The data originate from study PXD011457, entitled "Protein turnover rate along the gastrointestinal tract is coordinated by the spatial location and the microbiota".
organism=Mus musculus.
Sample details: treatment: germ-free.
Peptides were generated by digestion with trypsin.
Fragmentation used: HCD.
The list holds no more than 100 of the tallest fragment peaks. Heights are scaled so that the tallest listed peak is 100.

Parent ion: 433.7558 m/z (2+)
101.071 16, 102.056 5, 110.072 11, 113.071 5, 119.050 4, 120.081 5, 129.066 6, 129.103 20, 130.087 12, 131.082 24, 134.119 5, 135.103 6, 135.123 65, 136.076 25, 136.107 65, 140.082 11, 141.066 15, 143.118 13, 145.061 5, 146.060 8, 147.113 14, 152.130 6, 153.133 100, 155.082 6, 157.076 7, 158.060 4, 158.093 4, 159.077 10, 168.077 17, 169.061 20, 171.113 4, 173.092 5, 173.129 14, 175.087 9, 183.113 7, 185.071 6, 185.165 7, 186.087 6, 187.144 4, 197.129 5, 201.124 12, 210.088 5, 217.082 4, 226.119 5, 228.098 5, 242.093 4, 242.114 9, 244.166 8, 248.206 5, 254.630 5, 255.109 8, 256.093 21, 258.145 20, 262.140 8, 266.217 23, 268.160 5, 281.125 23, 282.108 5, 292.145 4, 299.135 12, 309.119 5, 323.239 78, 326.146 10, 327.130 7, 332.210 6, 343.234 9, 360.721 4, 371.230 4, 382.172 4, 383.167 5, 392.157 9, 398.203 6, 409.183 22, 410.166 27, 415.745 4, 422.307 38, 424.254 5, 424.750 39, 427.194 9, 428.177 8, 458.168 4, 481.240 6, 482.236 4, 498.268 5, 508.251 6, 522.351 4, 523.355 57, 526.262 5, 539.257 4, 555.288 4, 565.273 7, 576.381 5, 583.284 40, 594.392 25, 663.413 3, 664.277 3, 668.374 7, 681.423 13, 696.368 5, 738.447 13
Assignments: 101.071 is a1 | 131.082 is int SA-CO | 135.123 is y1-H2O | 136.107 is y1-NH3 | 141.066 is int SA-H2O | 143.118 is int GL-CO | 145.061 is int GS | 153.133 is y1 | 155.082 is int AT-H2O | 158.093 is a2 | 159.077 is int SA | 168.077 is b2-H2O | 169.061 is b2-NH3 | 171.113 is int GL | 173.092 is int AT | 173.129 is int TV-CO | 183.113 is int TV-H2O | 186.087 is b2 | 201.124 is int TV | 248.206 is y2-H2O | 255.109 is b3-H2O | 256.093 is b3-NH3 | 258.145 is int TVG | 266.217 is y2 | 323.239 is y3 | 326.146 is b4-H2O | 327.130 is b4-NH3 | 332.210 is y7-H2O(2+) | 360.721 is y8-H2O(2+) | 371.230 is int TVGL | 422.307 is y4 | 424.750 is prec-H2O(2+) | 427.194 is b5-H2O | 428.177 is b5-NH3 | 523.355 is y5 | 526.262 is b6-H2O | 576.381 is y6-H2O | 583.284 is b7-H2O | 594.392 is y6 | 663.413 is y7-H2O | 681.423 is y7 | 696.368 is b8-H2O | 738.447 is y8
Peptide candidates:
* QGSATVGLK(+6) (secure)
Mods: a heavy SILAC label on K9; Chemical formula: C30[13C]6H65N11O13; Theoretical neutral mass: 865.4965 Da; Precursor error: +0.7 ppm; Bond coverage: 8 of 8; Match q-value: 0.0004; Protein match: Proteasome subunit alpha type-1 (Psma1, Q9R1P4); Position in protein: 31-39; Species: Mus musculus